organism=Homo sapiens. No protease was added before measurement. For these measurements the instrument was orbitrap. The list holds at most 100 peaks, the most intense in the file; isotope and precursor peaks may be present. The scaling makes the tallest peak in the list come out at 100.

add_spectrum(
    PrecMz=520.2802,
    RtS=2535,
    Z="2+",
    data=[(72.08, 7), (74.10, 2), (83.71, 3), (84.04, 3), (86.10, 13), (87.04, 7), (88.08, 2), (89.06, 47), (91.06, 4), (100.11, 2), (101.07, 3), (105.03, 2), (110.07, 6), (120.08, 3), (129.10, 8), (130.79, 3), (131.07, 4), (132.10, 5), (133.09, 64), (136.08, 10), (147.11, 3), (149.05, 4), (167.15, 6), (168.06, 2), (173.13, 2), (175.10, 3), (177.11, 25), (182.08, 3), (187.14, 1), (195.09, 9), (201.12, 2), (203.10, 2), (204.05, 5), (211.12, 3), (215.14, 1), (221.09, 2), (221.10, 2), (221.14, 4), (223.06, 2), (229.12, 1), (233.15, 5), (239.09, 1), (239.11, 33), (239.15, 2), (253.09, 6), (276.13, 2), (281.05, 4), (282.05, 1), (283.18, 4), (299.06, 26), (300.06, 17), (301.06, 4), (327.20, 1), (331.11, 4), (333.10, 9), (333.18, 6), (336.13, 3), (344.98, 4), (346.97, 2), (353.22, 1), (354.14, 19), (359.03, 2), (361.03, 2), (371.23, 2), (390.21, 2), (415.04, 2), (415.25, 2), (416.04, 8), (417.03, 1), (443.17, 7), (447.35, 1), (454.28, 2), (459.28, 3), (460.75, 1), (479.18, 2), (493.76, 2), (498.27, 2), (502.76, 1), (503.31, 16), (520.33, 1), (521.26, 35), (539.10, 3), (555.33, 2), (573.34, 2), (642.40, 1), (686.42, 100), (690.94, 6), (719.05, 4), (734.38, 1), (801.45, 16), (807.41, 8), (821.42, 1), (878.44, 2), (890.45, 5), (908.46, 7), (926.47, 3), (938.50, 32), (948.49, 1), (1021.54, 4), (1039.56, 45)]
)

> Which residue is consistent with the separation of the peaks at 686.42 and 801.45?
The observed gap, 115.03, agrees with the residue mass of aspartate (D), 115.03.

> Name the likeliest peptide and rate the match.
THDPRTVTL, firm

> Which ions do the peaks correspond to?
72.08 imm. V, 86.10 imm. L/I, 110.07 imm. H, 132.10 y(1)+, 211.12 a(2)+, 215.14 y(2)-H2O+, 221.10 b(2)-H2O+, 233.15 y(2)+, 239.11 b(2)+, 336.13 b(3)-H2O+, 354.14 b(3)+, 415.25 y(4)-H2O+, 454.28 internal-PRTV, 460.75 y(8)-H2O++, 555.33 internal-PRTVT, 686.42 y(6)+, 801.45 y(7)+, 807.41 b(7)+, 890.45 b(8)-H2O+, 908.46 b(8)+, 938.50 y(8)+, 1039.56 parent+

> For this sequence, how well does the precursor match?
theoretical_mz=520.2802; error=0.0 ppm.